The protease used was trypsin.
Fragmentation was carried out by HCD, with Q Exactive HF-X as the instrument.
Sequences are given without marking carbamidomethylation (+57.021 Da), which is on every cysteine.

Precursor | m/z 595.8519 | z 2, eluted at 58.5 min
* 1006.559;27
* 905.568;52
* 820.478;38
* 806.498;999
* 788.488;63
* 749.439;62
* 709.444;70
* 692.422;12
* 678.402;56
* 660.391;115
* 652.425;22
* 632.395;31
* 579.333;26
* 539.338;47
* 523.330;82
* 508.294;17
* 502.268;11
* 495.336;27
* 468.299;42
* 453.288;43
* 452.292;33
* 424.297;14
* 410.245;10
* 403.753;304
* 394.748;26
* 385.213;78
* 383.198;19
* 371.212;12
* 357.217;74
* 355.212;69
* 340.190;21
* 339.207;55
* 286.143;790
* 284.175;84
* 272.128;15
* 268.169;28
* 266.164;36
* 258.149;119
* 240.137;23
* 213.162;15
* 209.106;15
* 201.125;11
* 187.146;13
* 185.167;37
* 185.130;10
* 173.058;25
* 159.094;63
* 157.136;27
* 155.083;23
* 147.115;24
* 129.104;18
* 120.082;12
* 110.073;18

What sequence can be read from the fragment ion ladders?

Precursor m/z 595.8519, charge 2+, neutral mass 1189.689 Da.

y ladder, read from the C-terminal end, beginning with water plus a proton (19.018):
y1 147.115: +128.097 = K
y2 284.175: +137.060 = H
y3 355.212: +71.037 = A
y4 468.299: +113.087 = L/I
y5 539.338: +71.039 = A
y6 652.425: +113.087 = L/I
y7 709.444: +57.019 = G
y8 806.498: +97.054 = P
y9 905.568: +99.070 = V
End of the y ladder to MH+: 285.13 = a gap, perhaps E + R, or V + W

b series read N-terminus first; origin at a proton (1.007):
b2 173.058: +172.051 = a gap, perhaps D + G
b3 286.143: +113.085 = L/I
b4 385.213: +99.070 = V

Together the steps give [gap 172.051]LVPGLALAHK, with each open stretch written as its mass. L stands for leucine or isoleucine, which have the same mass.

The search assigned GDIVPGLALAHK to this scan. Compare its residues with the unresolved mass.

172.051 = GD (calculated 172.048)
Whole peptide: calculated 1189.682 Da, measured 1189.689.

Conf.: 90%
Peak identities: [(806.498, "y8"), (286.143, "b3"), (403.753, "y8 2+"), (258.149, "a3"), (284.175, "y2"), (523.330, "int. PGLALA"), (385.213, "b4"), (357.217, "a4"), (709.444, "y7"), (355.212, "y3"), (339.207, "int. PGLA"), (905.568, "y9"), (539.338, "y5"), (453.288, "y9 2+"), (468.299, "y4"), (185.167, "int. IV-CO"), (266.164, "y2-H2O"), (452.292, "int. PGLAL"), (268.169, "int. PGL"), (157.136, "int. LA-CO"), (173.058, "b2"), (147.115, "y1"), (155.083, "int. PG"), (652.425, "y6"), (129.104, "y1-H2O"), (110.073, "imm. H"), (213.162, "int. IV"), (209.106, "int. AH"), (692.422, "y7-NH3"), (185.130, "int. LA")]